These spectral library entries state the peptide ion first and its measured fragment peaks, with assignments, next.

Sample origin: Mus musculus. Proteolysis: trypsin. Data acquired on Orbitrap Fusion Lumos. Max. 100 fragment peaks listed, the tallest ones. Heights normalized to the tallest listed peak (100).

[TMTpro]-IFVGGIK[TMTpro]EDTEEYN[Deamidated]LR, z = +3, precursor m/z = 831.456
110.071 9
120.080 9 "imm(F)"
136.075 14 "imm(Y)"
146.078 2
155.081 2
156.113 2
157.097 2
158.092 3 "y1-NH3+"
159.091 2
167.081 5
171.618 2
173.149 4
175.118 27 "y1+"
181.579 6
183.113 4
183.149 2
185.091 7
186.123 6
187.107 2
199.071 3
201.123 2
206.511 2
209.091 2
211.144 3
224.103 2
227.102 3
228.135 2 "internal-GGI"
229.118 5
230.170 21
232.176 5
235.107 2
242.113 3
244.213 2
249.159 4
266.149 5
270.108 3
271.176 8 "y2-NH3+"
284.160 4
288.203 100 "y2+"
298.139 53
305.214 23 "cleaved tag"
316.151 2
323.224 9
336.130 2
341.182 8
369.176 26
376.251 3
385.206 4
388.288 7
390.303 15 "a1+"
403.229 3 "y3+"
404.284 2
406.262 2
413.203 10
418.298 21 "b1+"
421.255 3
449.304 2
451.319 16
461.303 2
472.243 2
512.272 3
519.351 10
521.233 2
536.283 3
537.371 2 "a2+"
565.366 14 "b2+"
566.292 8 "y4+"
604.761 2
633.369 2
650.395 3
661.368 2
662.431 2 "b7++"
664.436 6 "b3+"
695.337 3 "y5+"
704.411 2
721.453 3 "b4+"
759.502 2
778.479 5 "b5+"
848.498 9
880.571 15
891.565 4 "b6+"
925.424 21 "y7+"
957.446 6
958.453 7
1037.693 11
1056.523 3
1067.638 2
1095.583 2
1103.584 4
1127.528 2
1144.557 2
1164.764 2
1223.762 2
1231.579 3
1499.872 7
1541.737 2
1597.929 6
1611.767 2
1931.364 2
2336.233 12
ID confidence: almost certain